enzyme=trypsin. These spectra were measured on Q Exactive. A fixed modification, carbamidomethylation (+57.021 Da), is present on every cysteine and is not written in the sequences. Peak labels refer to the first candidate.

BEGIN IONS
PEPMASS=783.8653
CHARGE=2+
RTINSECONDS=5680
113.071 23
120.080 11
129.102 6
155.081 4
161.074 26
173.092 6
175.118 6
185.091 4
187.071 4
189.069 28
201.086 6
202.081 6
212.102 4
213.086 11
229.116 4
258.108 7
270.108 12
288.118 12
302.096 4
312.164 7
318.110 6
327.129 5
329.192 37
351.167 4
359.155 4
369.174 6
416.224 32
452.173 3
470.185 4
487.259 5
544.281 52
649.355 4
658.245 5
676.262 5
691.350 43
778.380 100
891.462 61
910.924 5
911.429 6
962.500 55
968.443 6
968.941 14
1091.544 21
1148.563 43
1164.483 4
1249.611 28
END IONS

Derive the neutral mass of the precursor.
The calculation (m/z − 1.00728) × 2 returns 1565.716 Da.

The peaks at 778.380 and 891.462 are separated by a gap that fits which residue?
A difference of 113.082 is observed; it matches leucine or isoleucine (L/I), residue mass 113.084.

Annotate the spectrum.
y1 +R (175.118) | y3 +PG (329.192) | y4 +S (416.224) | y5 +A (487.259) | y6 +G (544.281) | y7 +F (691.350) | y8 +S (778.380) | y9 +L (891.462) | y10 +A (962.500) | y11 +E (1091.544) | y12 +G (1148.563) | y13 +T (1249.611) | b2 +GM (189.069) | b3 +E (318.110) | b7 (676.262) | y3-17 (312.164) | b7-18 (658.245) | a2 (161.074) | int. PG (155.081) | int. EA-28 (173.092) | int. SP (185.091) | int. GE (187.071) | int. EA (201.086) | int. GEA (258.108) | int. ETG-18 (270.108) | int. ETG (288.118) | int. TGEA (359.155) | F immonium (120.080)

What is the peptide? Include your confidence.
GMETGEALSFGASPGR (firm)

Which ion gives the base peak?
The ion at m/z 778.380 is y8, corresponding to the last 8 residues (SFGASPGR), charge 1+.

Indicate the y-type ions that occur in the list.
y1, y3, y4, y5, y6, y7, y8, y9, y10, y11, y12 and y13.

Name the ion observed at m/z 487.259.
The signal at m/z 487.259 corresponds to y5, namely the last 5 residues (ASPGR), charge 1+.

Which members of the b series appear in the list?
b2, b3 and b7.